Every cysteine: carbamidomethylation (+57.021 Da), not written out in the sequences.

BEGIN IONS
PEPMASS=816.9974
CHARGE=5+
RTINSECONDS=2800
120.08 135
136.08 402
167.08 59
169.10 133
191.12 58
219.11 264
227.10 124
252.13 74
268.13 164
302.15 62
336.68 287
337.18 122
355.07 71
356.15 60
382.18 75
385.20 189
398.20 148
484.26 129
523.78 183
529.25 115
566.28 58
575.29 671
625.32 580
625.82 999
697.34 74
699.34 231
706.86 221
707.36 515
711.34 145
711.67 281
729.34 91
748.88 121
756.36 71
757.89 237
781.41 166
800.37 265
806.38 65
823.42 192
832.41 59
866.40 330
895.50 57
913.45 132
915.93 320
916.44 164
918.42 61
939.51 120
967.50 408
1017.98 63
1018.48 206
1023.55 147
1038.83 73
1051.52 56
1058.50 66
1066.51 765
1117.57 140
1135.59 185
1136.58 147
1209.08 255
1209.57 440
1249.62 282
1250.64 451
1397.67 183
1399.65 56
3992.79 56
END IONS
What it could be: {"RPSYAPPPTPAPATQMPSTPGFVGYNPYSHLAYNNYR at M+1": 0.90}
Modified residues: none
Formula: C187H267N49O53S
Theoretical neutral mass: 4078.9425 Da
Share of listed intensity explained: 55%
Backbone bonds with an ion: 15 of 36
From protein: SWI/SNF-related matrix-associated actin-dependent regulator of chromatin subfamily E member 1 (SMARCE1, Q969G3)
Observed mass: 4079.951 Da (M+1 peak)
Order not fixed by the main ion series: R1-A5, P8-T9, P10-A11, P12-M16, P17-T19, G21-F22, G24-Y25, P27-H30, Y33-R37
Peak labels: 729.34 is y_5; 800.37 is y_6; 913.45 is y_7; 1397.67 is y_11; 699.34 is y_11 2+; 756.36 is y_12 2+; 866.40 is y_14 2+; 915.93 is y_15 2+; 1017.98 is y_17 2+; 1066.51 is y_18 2+; 711.34 is y_18 3+; 1209.08 is y_21 2+; 806.38 is y_21 3+; 575.29 is b_5; 336.68 is b_6 2+; 385.20 is b_7 2+; 967.50 is b_9; 484.26 is b_9 2+; 1135.59 is b_11; 832.41 is b_16 2+; 523.78 is b_10-H2O 2+; 1117.57 is b_11-H2O; 757.89 is b_15-H2O 2+; 823.42 is b_16-H2O 2+; 939.51 is a_9; 169.10 is internal AP; 302.15 is internal PGF; 398.20 is internal PATQ; 529.25 is internal PATQM; 120.08 is F immonium; 136.08 is Y immonium; 711.67 is y_18 3+ M+1; 1018.48 is y_17 2+ M+1

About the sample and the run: The biological source of the sample is Homo sapiens. The enzyme used for digestion was trypsin. Ions fragmented via HCD.